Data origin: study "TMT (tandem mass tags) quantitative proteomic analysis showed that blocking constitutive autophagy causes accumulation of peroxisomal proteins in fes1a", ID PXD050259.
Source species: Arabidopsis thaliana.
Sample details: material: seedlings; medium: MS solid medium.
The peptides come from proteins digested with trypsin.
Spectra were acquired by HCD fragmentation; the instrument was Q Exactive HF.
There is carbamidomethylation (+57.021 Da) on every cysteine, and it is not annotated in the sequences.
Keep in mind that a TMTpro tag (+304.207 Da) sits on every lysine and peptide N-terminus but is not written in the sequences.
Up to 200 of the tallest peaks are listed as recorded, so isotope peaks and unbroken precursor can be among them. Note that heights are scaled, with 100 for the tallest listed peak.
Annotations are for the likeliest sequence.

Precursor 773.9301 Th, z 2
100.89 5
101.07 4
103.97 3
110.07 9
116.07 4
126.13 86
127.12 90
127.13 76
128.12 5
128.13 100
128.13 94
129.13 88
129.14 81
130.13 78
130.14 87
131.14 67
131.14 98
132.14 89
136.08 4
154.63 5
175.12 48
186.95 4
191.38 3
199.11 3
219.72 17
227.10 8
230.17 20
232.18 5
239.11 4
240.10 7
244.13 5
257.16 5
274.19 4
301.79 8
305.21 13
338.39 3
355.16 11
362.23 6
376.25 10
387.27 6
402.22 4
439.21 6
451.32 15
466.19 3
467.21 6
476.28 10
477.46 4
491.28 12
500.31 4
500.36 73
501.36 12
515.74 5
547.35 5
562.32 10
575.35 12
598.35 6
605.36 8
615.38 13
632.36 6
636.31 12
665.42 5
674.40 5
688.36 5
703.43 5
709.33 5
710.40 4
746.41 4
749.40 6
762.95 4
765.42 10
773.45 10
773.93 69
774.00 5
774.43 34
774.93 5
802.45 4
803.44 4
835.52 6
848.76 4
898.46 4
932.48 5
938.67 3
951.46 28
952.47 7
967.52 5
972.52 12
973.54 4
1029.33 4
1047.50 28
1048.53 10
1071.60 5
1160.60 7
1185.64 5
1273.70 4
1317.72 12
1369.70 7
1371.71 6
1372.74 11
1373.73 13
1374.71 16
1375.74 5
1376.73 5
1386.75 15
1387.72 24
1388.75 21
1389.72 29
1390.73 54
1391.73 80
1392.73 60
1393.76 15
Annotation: 175.12 [y1], 274.19 [y2], 387.27 [y3], 500.36 [y4], 615.38 [y5], 972.52 [y9], 1071.60 [y10], 1185.64 [y11], 362.23 [b1], 476.28 [b2], 575.35 [b3], 632.36 [b4], 746.41 [b5], 803.44 [b6], 932.48 [b7], 1047.50 [b8], 1160.60 [b9], 1372.74 [b11], 257.16 [y2-NH3], 598.35 [y5-NH3], 898.46 [y8-NH3], 547.35 [a3], 765.42 [prec-NH3²⁺], 773.93 [prec²⁺], 305.21 [whole tag], 126.13 [reporter], 127.12 [reporter], 127.13 [reporter], 128.12 [reporter], 128.13 [reporter], 128.13 [reporter], 129.13 [reporter], 129.14 [reporter], 130.13 [reporter], 130.14 [reporter], 131.14 [reporter], 131.14 [reporter], 132.14 [reporter], 501.36 [y4 M+1], 774.43 [prec²⁺ M+1], 774.93 [prec²⁺ M+2], 1373.73 [b11 M+1]
Candidates, best first:
* GNVGNGEDILVR: 99%
Error: +1.3 ppm
Bond coverage: 11 of 11
Observed mass: 1545.846 Da
Residues the ladder does not order: none